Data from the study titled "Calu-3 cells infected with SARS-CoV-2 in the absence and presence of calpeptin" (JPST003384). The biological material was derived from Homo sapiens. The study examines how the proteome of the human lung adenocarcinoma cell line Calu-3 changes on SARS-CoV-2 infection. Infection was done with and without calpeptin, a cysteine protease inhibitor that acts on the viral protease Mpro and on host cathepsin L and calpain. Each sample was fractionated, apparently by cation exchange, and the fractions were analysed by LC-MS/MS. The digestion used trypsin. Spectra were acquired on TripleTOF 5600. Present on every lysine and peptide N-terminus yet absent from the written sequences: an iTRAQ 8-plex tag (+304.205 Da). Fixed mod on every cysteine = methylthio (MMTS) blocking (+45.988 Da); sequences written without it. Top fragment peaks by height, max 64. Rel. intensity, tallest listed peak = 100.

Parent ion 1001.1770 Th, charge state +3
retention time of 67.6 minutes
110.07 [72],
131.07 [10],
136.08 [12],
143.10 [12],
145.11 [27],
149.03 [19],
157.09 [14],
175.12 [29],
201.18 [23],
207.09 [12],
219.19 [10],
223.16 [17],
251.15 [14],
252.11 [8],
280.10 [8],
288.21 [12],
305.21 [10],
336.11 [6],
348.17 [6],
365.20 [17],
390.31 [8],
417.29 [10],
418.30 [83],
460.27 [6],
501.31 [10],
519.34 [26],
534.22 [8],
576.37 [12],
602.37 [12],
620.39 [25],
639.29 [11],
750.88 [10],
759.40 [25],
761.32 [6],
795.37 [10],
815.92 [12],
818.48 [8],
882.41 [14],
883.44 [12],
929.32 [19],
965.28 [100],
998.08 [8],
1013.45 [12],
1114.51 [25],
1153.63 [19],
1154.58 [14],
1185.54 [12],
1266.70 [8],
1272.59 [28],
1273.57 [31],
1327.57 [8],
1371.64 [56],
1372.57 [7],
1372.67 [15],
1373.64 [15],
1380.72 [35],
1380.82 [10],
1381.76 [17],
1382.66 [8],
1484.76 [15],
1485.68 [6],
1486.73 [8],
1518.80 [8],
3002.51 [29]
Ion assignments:
* 175.12 = y1
* 639.29 = y5
* 795.37 = y7
* 882.41 = y8
* 1013.45 = y9
* 1114.51 = y10
* 1185.54 = y11
* 1272.59 = y12
* 1371.64 = y13
* 418.30 = b1
* 519.34 = b2
* 620.39 = b3
* 818.48 = b5
* 1266.70 = b9
* 1380.72 = b10
* 759.40 = b11++
* 750.88 = b11-NH3++
* 390.31 = a1
* 251.15 = int(HL)
* 534.22 = int(PTYGD)
* 110.07 = H immonium
* 136.08 = Y immonium
Call: LTTPTYGDLNHLVSATMSGVTTCLR, 99%
Modified residues: only the fixed ones; Monoisotopic mass: 3000.5026 Da; Precursor mass error: +2.2 ppm; Explained intensity: 46%; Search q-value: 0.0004